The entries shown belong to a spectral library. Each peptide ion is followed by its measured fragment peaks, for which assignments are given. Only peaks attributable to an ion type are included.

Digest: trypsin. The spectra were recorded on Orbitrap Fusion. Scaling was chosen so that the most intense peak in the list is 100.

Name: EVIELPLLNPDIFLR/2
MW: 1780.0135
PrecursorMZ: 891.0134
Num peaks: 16
175.1178 7 y1
183.1480 5 int LP-CO
201.1226 10 a2
211.1444 4 int LP
229.1172 28 b2
243.1331 30 int IE
324.1893 9 b3-H2O
326.1672 4 int PDI
342.2018 9 b3
356.2164 5 int IEL
471.2431 25 b4
548.3553 9 y4
874.4728 10 y7
987.5518 7 y8
1197.6946 100 y10
1310.7834 7 y11
Probability correct: 99%

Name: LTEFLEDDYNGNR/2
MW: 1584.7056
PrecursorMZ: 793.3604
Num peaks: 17
120.0806 56 immonium F
136.0756 28 immonium Y
175.1193 27 y1
187.1443 22 a2
197.1286 94 b2-H2O
215.1389 55 b2
231.0966 16 int TE
249.1238 22 int EF-CO
277.1178 23 int EF
326.1717 24 b3-H2O
460.2246 19 y4
623.2919 29 y5
738.3240 27 y6
853.3457 79 y7
982.3745 100 y8
1095.4729 89 y9
1242.5386 29 y10
Probability correct: 99%

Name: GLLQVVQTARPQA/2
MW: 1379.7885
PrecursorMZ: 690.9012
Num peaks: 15
171.1121 15 b2
173.0908 7 int TA
226.1173 12 int PQ
228.1322 8 int QV
242.1495 53 int LQ
284.1950 27 b3
298.1385 9 y3-NH3
315.1652 30 y3
412.2542 11 b4
511.3167 10 b5
643.3485 39 y6
771.4046 55 y7
870.4743 100 y8
969.5471 38 y9
1097.5958 14 y10
Probability correct: 99%

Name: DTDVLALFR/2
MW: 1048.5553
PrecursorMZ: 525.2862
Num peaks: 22
74.0607 3 immonium T
86.0967 31 immonium L/I
88.0398 14 a1
120.0807 14 immonium F
175.1190 30 y1
185.1289 3 int LA
189.0868 47 a2
199.0712 47 b2-H2O
217.0820 26 b2
305.1600 20 y2-NH3
314.0976 57 b3-H2O
322.1870 12 y2
332.1083 55 b3
399.2232 5 int DVLA
403.1828 7 a4
418.2438 4 y3-NH3
431.1767 4 b4
435.2696 16 y3
506.3083 71 y4
619.3922 100 y5
718.4581 22 y6
833.4889 38 y7
Probability correct: 99%